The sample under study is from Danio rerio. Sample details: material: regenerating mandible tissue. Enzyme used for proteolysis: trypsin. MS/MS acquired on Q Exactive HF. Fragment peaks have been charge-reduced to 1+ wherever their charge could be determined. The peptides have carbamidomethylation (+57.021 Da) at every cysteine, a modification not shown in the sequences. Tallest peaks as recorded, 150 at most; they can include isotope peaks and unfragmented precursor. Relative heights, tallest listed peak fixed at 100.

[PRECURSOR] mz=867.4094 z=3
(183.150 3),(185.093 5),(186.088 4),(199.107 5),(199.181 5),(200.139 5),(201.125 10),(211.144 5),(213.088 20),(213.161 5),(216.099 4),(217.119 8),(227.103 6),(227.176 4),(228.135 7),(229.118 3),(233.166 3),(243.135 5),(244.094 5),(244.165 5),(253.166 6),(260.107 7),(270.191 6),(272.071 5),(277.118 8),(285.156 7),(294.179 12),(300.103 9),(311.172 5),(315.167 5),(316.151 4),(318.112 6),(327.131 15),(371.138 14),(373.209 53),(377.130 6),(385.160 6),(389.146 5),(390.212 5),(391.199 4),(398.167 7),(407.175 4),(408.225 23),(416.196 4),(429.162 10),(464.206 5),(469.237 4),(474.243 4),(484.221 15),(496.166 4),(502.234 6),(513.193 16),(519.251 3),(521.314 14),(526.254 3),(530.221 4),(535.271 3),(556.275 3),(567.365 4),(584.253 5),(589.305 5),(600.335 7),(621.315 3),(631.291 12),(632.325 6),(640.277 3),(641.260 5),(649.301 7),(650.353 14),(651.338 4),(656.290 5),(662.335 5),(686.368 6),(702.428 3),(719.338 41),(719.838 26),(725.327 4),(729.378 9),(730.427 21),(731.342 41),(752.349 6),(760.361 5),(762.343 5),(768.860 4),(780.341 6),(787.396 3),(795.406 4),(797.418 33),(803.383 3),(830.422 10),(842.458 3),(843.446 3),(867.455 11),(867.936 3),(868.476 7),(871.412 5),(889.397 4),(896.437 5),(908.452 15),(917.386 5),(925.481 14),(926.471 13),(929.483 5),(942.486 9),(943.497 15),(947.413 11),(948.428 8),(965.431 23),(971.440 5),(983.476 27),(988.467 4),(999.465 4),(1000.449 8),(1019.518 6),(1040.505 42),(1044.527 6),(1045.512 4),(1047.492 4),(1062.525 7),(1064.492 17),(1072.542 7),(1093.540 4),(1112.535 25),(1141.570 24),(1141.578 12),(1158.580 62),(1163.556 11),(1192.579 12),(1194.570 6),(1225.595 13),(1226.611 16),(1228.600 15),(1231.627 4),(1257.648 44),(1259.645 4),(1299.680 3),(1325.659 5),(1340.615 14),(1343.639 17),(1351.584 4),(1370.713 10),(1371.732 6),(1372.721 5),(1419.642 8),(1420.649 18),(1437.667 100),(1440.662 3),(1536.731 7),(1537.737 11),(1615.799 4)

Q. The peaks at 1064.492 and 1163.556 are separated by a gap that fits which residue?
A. With a residue mass of 99.068, valine (V) matches the gap of 99.064.

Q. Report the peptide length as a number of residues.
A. It has 23 residues.

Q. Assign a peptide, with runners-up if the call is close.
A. EGMALFMQGVVPDNADQFEINFK (confidence 99%)

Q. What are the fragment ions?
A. int PD-CO 185.09, int QG 186.09, int IN-CO 200.14, int PD 213.09, int DQ-CO 216.10, int IN 228.14, int EI 243.14, int DQ 244.09, int MQ 260.11, int FE 277.12, int QGV 285.16, y2 294.18, b3-H2O 300.10, b3 318.11, int PDN 327.13, b4-H2O 371.14, b4 389.15, y6-H2O++ 390.21, y3-NH3 391.20, int PDNA 398.17, int FMQ 407.18, y3 408.23, int MQGV 416.20, b5-H2O 484.22, b5 502.23, int PDNAD 513.19, y4 521.31, y9++ 556.28, b6-H2O 631.29, b6 649.30, y5 650.35, y12++ 719.34, y12++ M+1 719.84, a7 752.35, y13-NH3++ 760.36, b7-H2O 762.34, y13++ 768.86, b7 780.34, y6 797.42, y7-NH3 908.45, y7 925.48, b9-H2O 947.41, b9 965.43, y8 1040.51, b10 1064.49, y9-H2O 1093.54, b11 1163.56, y10 1225.60, y11 1340.62, y12-H2O 1419.64, y12-NH3 1420.65, y12 1437.67, y13 1536.73, y13 M+1 1537.74

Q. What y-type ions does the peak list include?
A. y2, y3, y4, y5, y6, y7, y8, y9, y10, y11, y12 and y13.

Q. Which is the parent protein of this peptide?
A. Si:dkey-151j17.4 (lgals4, A0A0R4II06), residues 539 to 561.

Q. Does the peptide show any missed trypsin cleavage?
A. No.

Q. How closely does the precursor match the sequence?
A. By calculation the m/z is 867.4102, which means an error of -0.9 ppm.